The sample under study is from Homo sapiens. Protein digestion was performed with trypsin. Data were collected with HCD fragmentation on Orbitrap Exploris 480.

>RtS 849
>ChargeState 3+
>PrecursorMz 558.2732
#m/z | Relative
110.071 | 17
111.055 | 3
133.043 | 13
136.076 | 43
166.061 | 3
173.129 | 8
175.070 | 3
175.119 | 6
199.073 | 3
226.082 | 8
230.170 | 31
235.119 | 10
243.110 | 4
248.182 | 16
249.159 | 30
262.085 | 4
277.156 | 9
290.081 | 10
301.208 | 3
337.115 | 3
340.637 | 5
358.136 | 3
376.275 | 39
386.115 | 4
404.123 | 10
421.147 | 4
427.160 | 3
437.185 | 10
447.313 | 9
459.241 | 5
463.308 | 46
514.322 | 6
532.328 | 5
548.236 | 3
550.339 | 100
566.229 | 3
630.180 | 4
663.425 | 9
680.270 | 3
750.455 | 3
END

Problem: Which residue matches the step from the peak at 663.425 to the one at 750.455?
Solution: The two peaks differ by 87.030; this matches serine (S), residue mass 87.032.

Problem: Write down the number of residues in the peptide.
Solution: 12 residues in total.

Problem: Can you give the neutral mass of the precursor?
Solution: It is 1671.798 Da, since (m/z − 1.00728) × 3 gives that value.

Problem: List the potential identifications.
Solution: YIC[+57.0215]ENQDSISSK[+229.1629]
Certainty: 0.99

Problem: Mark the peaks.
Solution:
133.04	C(cam) immonium
136.08	Y immonium
175.07	SS internal
230.17	cleaved tag
243.11	NQ internal
249.16	a2
262.09	C[+57.0215]E-CO internal
277.16	b2
290.08	C[+57.0215]E internal
358.14	NQD internal
376.28	y1
386.12	C[+57.0215]EN-H2O internal
404.12	C[+57.0215]EN internal
437.19	b3
463.31	y2
532.33	y3-H2O
550.34	y3
566.23	b4
663.43	y4
680.27	b5
750.46	y5

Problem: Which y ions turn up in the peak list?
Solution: y1, y2, y3, y4 and y5.